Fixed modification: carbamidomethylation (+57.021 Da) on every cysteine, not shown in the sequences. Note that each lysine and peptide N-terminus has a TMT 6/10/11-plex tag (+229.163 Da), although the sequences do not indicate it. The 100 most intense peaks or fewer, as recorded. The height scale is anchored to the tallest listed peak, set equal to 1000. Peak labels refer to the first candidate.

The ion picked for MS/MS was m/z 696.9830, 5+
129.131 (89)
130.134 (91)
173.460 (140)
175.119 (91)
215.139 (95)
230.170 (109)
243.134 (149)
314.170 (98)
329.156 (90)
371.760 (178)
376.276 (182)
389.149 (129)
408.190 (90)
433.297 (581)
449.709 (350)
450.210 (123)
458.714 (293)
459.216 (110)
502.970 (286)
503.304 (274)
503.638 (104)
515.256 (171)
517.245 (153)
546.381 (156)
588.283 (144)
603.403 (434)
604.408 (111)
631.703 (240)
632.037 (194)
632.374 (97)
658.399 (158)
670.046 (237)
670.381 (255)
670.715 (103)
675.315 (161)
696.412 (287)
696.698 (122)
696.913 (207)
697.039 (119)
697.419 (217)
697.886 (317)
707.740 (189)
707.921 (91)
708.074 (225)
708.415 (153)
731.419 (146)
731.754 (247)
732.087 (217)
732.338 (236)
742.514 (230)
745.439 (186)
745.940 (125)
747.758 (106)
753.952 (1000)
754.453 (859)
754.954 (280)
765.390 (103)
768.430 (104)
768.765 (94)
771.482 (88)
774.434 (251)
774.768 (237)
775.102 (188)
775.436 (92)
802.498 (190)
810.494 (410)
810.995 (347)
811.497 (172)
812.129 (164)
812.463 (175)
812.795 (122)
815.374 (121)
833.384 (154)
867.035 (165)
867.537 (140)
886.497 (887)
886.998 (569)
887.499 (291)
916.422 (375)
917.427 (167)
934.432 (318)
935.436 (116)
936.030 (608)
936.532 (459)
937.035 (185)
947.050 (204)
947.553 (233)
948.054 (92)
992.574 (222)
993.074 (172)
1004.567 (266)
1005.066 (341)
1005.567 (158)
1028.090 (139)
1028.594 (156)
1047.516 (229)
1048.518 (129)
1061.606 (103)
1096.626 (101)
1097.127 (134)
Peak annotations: 175.119 (y1 +R); 742.514 (y4 +KPL); 371.760 (y4++); 753.952 (y11++); 502.970 (y11+++); 810.494 (y12++ +L); 867.035 (y13++ +I); 947.050 (y14++ +C); 631.703 (y14+++); 1004.567 (y15++ +D); 670.046 (y15+++); 707.740 (y16+++ +L); 1096.626 (y17++ +A); 731.419 (y17+++); 774.434 (y18+++ +E); 812.129 (y19+++ +L); 517.245 (b3 +DGN[Deamidated]); 588.283 (b4 +A); 675.315 (b5 +S); 732.338 (b6 +G); 833.384 (b7 +T); 934.432 (b8 +T); 1047.516 (b9 +L); 745.439 (y11-NH3++); 815.374 (b7-H2O); 916.422 (b8-H2O); 215.139 (TL internal); 243.134 (LE internal); 314.170 (LEA internal); 389.149 (LDC internal); 230.170 (cleaved tag); 129.131 (tag reporter); 130.134 (tag reporter); 503.304 (y11+++ isotope); 503.638 (y11+++ 2nd isotope); 632.037 (y14+++ isotope); 632.374 (y14+++ 2nd isotope); 670.381 (y15+++ isotope); 670.715 (y15+++ 2nd isotope); 708.074 (y16+++ isotope); 708.415 (y16+++ 2nd isotope); 731.754 (y17+++ isotope); 732.087 (y17+++ 2nd isotope); 745.940 (y11-NH3++ isotope); 754.453 (y11++ isotope); 754.954 (y11++ 2nd isotope); 774.768 (y18+++ isotope); 775.102 (y18+++ 2nd isotope); 775.436 (y18+++ 3rd isotope); 810.995 (y12++ isotope); 811.497 (y12++ 2nd isotope); 812.463 (y19+++ isotope); 812.795 (y19+++ 2nd isotope); 867.537 (y13++ isotope); 917.427 (b8-H2O isotope); 935.436 (b8 isotope); 947.553 (y14++ isotope); 948.054 (y14++ 2nd isotope); 1005.066 (y15++ isotope); 1005.567 (y15++ 2nd isotope); 1048.518 (b9 isotope); 1097.127 (y17++ isotope)
Match: DGN[Deamidated]ASGTTLLEALDCILPPTRPTDKPLR
Probability correct: 95%
Chemical formula: C145[13C]8H256N38[15N]2O49S | Share of listed intensity explained: 60% | Cleavages seen: 17 of 27 | Order taken from the database: D1-N3, P18-D24, K25-L27

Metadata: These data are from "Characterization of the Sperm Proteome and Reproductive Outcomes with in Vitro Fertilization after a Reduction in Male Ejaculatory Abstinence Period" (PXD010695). Material from Homo sapiens was analysed. Recorded for this sample: material: sperm from semen; clinical group: normal. The peptides result from digestion with trypsin. Data were collected with HCD fragmentation on Orbitrap Fusion.